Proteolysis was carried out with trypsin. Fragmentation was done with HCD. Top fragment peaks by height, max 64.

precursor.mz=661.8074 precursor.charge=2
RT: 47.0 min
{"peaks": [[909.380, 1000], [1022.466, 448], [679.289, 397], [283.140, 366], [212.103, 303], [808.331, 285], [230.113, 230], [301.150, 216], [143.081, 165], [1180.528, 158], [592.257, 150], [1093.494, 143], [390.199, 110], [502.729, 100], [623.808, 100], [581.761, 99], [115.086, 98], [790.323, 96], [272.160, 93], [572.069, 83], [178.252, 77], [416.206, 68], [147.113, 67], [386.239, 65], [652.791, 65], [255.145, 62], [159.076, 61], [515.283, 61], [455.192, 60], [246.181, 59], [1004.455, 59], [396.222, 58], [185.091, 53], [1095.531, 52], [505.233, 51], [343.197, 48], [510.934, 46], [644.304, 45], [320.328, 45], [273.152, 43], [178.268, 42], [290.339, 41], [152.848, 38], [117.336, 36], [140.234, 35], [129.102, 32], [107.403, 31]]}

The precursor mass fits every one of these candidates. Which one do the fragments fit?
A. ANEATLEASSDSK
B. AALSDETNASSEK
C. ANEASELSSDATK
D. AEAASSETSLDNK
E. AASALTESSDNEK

AASALTESSDNEK, choice E.

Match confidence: 0.99
What each peak is:
a2 115.086
y1-H2O 129.102
b2 143.081
y1 147.113
internal AS 159.076
b3-H2O 212.103
b3 230.113
internal SAL 272.160
b4-H2O 283.140
b4 301.150
internal ASAL 343.197
y3 390.199
b5-H2O 396.222
y8++ 455.192
y9-H2O++ 502.729
b6 515.283
y11-H2O++ 581.761
y5 592.257
y6 679.289
y7-H2O 790.323
y7 808.331
y8 909.380
y9-H2O 1004.455
y9 1022.466
y10 1093.494
y11 1180.528